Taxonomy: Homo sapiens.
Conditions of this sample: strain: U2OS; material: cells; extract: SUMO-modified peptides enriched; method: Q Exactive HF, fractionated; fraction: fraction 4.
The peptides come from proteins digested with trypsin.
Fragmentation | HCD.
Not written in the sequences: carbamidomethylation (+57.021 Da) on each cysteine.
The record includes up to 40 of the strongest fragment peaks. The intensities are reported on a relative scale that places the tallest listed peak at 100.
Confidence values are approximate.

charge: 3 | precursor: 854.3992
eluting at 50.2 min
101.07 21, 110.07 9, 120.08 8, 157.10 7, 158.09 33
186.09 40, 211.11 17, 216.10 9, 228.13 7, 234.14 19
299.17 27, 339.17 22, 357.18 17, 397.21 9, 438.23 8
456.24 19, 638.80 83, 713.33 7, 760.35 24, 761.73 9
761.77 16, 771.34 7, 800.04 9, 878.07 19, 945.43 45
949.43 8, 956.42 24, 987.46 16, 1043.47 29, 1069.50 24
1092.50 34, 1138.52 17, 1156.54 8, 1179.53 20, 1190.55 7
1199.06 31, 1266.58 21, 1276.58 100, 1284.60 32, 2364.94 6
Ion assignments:
101.07 → imm Q
110.07 → imm H
120.08 → imm F
158.09 → a_2+
186.09 → b_2+
216.10 → internal SQ
228.13 → internal IN
234.14 → y_2+
299.17 → b_3+
357.18 → b_6++
397.21 → y_3+
638.80 → y_11++
713.33 → b_6+
760.35 → y_6+
945.43 → y_8+
956.42 → b_8+
1069.50 → b_9+
1092.50 → y_9+
1138.52 → b_10-H2O+
1156.54 → b_10+
1179.53 → y_10+
1266.58 → b_11-H2O+
1276.58 → y_11+
1284.60 → b_11+
Top candidate: NAINYHQDLSQPSFGQSFEYSK selected as M+1 (fairly high)
Elemental formula: C114H162N30O38; Protein match: Zinc finger protein 248 (ZNF248, Q8NDW4); Protein positions: 197-218; Observed mass: 2560.176 Da (M+1 peak); Order not fixed by the main ion series: N1-A2, N4-H6, Q7-D8, G15-Q16, S17-E19, S21-K22